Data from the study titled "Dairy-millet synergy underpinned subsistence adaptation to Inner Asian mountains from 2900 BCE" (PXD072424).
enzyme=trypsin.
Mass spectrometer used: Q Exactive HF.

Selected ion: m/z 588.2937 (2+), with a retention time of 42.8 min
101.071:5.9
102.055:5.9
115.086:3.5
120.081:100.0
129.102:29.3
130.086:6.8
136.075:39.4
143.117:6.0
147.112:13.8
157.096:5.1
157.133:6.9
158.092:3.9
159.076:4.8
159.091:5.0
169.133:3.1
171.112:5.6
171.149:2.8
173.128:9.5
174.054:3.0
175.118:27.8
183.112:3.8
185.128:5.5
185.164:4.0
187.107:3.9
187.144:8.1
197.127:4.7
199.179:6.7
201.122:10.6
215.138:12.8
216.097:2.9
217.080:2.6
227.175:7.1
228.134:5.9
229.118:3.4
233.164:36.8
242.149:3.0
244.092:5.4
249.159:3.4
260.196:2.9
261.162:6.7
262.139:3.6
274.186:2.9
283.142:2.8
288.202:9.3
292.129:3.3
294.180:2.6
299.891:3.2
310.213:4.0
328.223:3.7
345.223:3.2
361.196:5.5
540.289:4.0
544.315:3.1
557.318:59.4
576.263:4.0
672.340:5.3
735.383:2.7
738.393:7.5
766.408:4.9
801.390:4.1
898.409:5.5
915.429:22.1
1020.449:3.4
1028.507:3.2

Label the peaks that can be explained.
120.08,imm(F)
557.32,y4+
233.16,a2+
175.12,y1+
915.43,y7+
261.16,b2+
102.06,imm(E)
228.13,int. LN
898.41,y7-NH3+
244.09,int. NE
672.34,y5+
159.09,imm(W)
801.39,y6+
540.29,y4-NH3+
158.09,y1-NH3+
1028.51,y8+
216.10,int. NE-CO
274.19,y2+

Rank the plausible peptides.
FLNEDPWVR
Estimated confidence: secure, 99%